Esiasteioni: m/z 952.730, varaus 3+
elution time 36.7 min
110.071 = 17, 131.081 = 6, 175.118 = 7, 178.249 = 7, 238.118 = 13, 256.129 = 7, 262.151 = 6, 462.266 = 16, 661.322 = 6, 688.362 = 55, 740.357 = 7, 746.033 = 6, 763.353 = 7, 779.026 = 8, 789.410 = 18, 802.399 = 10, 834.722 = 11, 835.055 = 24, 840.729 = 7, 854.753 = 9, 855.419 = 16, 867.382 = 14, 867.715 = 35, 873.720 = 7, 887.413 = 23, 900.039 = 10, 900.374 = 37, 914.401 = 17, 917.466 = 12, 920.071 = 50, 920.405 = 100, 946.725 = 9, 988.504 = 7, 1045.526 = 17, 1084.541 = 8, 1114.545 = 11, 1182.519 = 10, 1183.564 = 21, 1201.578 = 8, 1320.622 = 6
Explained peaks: 175.118 = y1+ | 262.151 = y2+ | 462.266 = y4+ | 688.362 = y6+ | 789.410 = y7+ | 917.466 = y8+ | 988.504 = y9+ | 1045.526 = y10+ | 900.039 = y25+++ | 256.129 = b3+ | 1182.519 = b12+ | 1114.545 = y11-H3PO4+ | 1201.578 = y12-H3PO4+ | 238.118 = b3-H2O+ | 131.081 = a2+ | 920.071 = precursor-H3PO4+++ | 946.725 = precursor-H2O+++ | 110.071 = imm. H | 920.405 = precursor-H3PO4+++ M+1
Putative peptide: SAPAS[Phospho]PNHAGVLS[Phospho]AHSS[Phospho]GAQTPESLSR (confidence 0.50); alternatively SAPAS[Phospho]PNHAGVLS[Phospho]AHS[Phospho]SGAQTPESLSR (confidence 0.15); alternatively SAPAS[Phospho]PNHAGVLSAHS[Phospho]S[Phospho]GAQTPESLSR (confidence 0.10); alternatively S[Phospho]APASPNHAGVLS[Phospho]AHSS[Phospho]GAQTPESLSR (confidence 0.05)
The peaks do not settle the modification site.
Neutral mass: 2855.168 Da

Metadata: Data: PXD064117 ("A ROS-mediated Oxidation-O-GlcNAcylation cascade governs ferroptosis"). Source organism: Homo sapiens. The sample: material: immunoprecipitated FOXK2 protein; extract: FOXK2 immunoprecipitation, S-Trap digest. Protease: trypsin. Acquisition: HCD on Orbitrap Fusion Lumos.